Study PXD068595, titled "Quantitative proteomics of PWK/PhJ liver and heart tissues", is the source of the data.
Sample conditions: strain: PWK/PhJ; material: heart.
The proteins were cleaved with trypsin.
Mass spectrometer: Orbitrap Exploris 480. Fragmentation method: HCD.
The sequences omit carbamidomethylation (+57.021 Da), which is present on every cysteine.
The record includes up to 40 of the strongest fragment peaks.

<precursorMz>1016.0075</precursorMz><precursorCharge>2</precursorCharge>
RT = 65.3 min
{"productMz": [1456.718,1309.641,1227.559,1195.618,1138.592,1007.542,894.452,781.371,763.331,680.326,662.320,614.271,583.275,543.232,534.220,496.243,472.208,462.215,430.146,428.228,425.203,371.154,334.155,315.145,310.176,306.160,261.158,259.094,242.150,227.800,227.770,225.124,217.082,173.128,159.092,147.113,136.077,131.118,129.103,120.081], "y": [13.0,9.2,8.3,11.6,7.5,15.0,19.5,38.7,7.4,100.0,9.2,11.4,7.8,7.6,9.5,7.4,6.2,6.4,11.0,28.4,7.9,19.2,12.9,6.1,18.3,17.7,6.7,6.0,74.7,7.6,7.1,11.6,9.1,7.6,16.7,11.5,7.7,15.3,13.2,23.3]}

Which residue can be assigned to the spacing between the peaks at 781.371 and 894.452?
Measured gap 113.081 versus residue mass 113.084: a match to leucine or isoleucine (L/I).

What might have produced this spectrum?
IQWFFNGMLLTPSADYK, probability 0.99

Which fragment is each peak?
imm F 120.08
y1-H2O+ 129.10
imm Y 136.08
y1+ 147.11
imm W 159.09
b2-NH3+ 225.12
b2+ 242.15
internal WF-CO 306.16
y2+ 310.18
internal QW 315.15
internal WF 334.16
internal PSAD 371.15
y3+ 425.20
b3+ 428.23
internal QWF 462.22
y4+ 496.24
internal PSADY 534.22
y5+ 583.28
y6-H2O+ 662.32
y6+ 680.33
y7+ 781.37
y8+ 894.45
y9+ 1007.54
y10+ 1138.59
y11+ 1195.62
y12+ 1309.64
y13+ 1456.72